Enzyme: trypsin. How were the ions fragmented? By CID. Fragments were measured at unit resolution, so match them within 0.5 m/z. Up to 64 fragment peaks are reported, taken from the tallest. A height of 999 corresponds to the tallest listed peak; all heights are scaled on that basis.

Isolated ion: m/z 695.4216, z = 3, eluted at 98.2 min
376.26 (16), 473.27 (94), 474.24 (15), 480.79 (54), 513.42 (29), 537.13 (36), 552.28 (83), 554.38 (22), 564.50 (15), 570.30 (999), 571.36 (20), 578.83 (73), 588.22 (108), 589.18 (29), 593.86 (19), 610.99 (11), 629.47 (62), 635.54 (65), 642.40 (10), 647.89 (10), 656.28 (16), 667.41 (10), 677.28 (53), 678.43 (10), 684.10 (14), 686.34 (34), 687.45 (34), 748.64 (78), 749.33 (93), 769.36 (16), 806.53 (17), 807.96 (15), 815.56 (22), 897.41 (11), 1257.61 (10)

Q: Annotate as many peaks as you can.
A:
570.30 b8-H2O++ or y3-H2O
588.22 y3
473.27 y2
749.33 b11++
578.83 b8++
635.54 b9++
687.45 y4
513.42 b7++
589.18 y3 13C
815.56 y5
474.24 y2 13C

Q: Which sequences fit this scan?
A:
- [TMT6plex]-SILLLQQMLQVDPK[TMT6plex], 99%

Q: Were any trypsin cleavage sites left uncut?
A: None.

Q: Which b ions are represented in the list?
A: b7, b8, b9 and b11.